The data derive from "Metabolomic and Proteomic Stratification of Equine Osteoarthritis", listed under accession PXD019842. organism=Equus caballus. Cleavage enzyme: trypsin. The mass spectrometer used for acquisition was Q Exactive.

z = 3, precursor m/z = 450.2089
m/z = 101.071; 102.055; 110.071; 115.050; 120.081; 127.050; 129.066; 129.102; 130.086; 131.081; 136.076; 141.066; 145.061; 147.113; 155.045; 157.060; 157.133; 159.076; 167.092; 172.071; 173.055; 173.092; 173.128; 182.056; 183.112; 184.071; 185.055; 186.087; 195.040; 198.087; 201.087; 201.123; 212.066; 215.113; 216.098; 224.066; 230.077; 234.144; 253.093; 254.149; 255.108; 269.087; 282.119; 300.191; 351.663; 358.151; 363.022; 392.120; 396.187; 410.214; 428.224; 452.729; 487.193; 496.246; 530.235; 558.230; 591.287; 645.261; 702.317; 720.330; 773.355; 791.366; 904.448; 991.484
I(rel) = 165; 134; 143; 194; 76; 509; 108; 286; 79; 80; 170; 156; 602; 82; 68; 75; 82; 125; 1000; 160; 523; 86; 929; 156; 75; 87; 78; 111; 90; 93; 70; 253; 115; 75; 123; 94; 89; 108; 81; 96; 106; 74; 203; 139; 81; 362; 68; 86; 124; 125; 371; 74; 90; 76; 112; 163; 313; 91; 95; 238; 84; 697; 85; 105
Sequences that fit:
#1 DGGGASLAEYH(+57.02)SK (prob. 90%)
Chemical formula: C56H85N17O22
Calculated monoisotopic mass: 1347.6055 Da
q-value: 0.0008
Protein: Apolipoprotein A-I (APOA1, A0A9L0RR06)
Residues: 191-203
Organism: Equus caballus
Neutral mass: 1347.605 Da
Residues the ladder does not order: D1-G2, G4-A5
Fragment ions: 102.055 is imm E, 110.071 is imm H, 129.102 is y1-H2O, 130.086 is y1-NH3, 136.076 is imm Y, 145.061 is a2, 147.113 is y1, 155.045 is b2-H2O, 172.071 is internal GGG, 173.055 is b2, 186.087 is internal GGA, 198.087 is internal GAS-H2O, 212.066 is b3-H2O, 216.098 is internal GAS, 230.077 is b3, 234.144 is y2, 269.087 is b4-H2O, 351.663 is y5-H2O²⁺, 396.187 is y6²⁺, 410.214 is y3-H2O, 428.224 is y3, 452.729 is y7²⁺, 487.193 is internal EYH(+57.02), 496.246 is y8²⁺, 558.230 is internal AEYH(+57.02), 591.287 is y4, 702.317 is y5-H2O, 720.330 is y5, 773.355 is y6-H2O, 791.366 is y6, 904.448 is y7, 991.484 is y8